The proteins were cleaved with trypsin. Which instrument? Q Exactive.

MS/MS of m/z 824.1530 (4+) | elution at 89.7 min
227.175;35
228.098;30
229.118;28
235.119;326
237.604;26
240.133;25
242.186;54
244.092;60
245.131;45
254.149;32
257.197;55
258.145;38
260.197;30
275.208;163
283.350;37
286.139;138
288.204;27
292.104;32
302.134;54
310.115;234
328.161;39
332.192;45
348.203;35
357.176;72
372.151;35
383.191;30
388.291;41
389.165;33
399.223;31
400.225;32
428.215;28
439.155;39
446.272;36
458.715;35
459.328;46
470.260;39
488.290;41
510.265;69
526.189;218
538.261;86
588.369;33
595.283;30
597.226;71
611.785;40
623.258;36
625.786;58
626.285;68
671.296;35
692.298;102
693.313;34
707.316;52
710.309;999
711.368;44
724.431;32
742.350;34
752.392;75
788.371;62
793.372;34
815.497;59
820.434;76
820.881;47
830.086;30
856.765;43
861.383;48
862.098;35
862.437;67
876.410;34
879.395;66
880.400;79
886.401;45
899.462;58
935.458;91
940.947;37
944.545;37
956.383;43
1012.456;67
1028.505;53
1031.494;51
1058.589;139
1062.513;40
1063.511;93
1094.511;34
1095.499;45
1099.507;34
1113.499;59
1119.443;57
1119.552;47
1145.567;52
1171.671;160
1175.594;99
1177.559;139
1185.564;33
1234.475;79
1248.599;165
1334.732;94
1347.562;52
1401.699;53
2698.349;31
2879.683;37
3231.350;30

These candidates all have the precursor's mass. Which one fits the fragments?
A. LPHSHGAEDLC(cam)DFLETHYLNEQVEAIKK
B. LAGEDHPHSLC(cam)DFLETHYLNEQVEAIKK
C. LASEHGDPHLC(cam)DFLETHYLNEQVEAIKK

Answer: C

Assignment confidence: firm, 99%
Assignments:
mz,ion
710.309,b7
310.115,int HGD
275.208,y2
1171.671,y10
1058.589,y9
692.298,b7-H2O
1175.594,y19++
1334.732,y11
538.261,b5
357.176,int LNE
510.265,a5
862.437,y21+++ isotope
815.497,y7
257.197,y2-H2O
861.383,b15++
459.328,y4
388.291,y3
439.155,int EHGD
944.545,y8
623.258,int PHLC(cam)D
372.151,int NEQ
348.203,int PHL
862.098,y21+++
588.369,y5
254.149,b3-H2O
383.191,b4-H2O
595.283,b6
428.215,int QVEA